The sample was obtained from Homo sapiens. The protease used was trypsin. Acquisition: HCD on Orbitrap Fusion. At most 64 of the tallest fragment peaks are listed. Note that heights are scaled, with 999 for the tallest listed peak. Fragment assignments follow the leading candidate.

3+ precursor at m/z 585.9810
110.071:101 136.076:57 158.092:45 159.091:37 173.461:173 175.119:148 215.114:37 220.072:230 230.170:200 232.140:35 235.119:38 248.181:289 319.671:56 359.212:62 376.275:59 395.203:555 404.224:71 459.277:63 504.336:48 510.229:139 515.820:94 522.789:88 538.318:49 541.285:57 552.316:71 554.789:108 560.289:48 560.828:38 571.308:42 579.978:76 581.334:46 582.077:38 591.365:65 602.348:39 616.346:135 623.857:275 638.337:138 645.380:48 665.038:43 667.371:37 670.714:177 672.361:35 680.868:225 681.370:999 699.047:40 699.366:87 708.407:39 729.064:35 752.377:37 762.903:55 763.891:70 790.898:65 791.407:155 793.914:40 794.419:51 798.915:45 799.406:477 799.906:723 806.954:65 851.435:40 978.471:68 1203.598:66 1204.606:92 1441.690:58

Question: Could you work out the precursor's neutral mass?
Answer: First m/z − 1.00728, then × 3: 1754.921 Da.

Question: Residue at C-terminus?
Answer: Arginine, symbol R.

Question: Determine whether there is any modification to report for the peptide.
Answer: Yes. Present: a TMT 6/10/11-plex tag on the N-terminus and a TMT 6/10/11-plex tag on K5.

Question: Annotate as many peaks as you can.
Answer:
mz,ion
175.119,y1
232.140,y2
395.203,y3
510.229,y4
699.366,y10^2
359.212,b1
560.289,b3
515.820,b5^2
623.857,b7^2
681.370,b8^2
762.903,b9^2
791.407,b10^2
158.092,y1-NH3
215.114,y2-NH3
672.361,b8-H2O^2
579.978,prec-H2O^3
136.076,Imm-Y
230.170,intact tag

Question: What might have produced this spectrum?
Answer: [TMT6plex]-ENSLK[TMT6plex]TDDYGR
Probability correct: 0.99
Close rivals: none found

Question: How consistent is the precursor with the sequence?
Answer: The computed m/z is 585.9808; the error is therefore +0.4 ppm.